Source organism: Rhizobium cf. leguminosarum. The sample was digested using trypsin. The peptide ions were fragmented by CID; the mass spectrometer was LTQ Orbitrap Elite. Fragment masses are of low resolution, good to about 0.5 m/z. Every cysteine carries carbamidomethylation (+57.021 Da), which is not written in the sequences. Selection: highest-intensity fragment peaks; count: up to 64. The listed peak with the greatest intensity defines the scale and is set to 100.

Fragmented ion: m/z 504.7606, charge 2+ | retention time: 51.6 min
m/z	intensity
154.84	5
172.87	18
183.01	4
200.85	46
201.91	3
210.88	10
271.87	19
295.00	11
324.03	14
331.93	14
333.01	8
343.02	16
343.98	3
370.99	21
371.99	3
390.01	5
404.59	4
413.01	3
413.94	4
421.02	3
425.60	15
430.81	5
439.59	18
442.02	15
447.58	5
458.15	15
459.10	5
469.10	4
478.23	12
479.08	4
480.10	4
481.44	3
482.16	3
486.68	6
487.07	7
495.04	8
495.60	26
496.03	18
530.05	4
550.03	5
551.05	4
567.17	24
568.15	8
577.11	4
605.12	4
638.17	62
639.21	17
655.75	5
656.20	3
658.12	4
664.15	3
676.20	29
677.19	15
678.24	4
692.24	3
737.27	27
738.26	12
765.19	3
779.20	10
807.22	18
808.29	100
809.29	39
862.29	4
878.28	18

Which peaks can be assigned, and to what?
333.01 y2, 567.17 y4, 638.17 y5, 737.27 y6, 808.29 y7, 404.59 y7 2+, 469.10 y8 2+, 200.85 b2, 271.87 b3, 370.99 b4, 442.02 b5, 676.20 b7, 862.29 b8, 550.03 y4-NH3, 183.01 b2-H2O, 495.04 b6-H2O, 658.12 b7-H2O, 172.87 a2, 343.02 a4, 495.60 p-H2O 2+, 371.99 b4 13C, 568.15 y4 13C, 639.21 y5 13C, 677.19 b7 13C, 738.26 y6 13C, 809.29 y7 13C

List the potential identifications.
AEAVAAYWK (highly likely); alternatively AEAVASFWK (less likely)
The fragments do not clearly separate these candidates.

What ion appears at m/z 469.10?
m/z 469.10 is due to y8 2+, that is, the last 8 residues (EAVAAYWK), charge 2+.

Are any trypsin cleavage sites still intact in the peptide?
None were missed.

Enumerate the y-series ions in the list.
y2, y4, y5, y6, y7 and y8.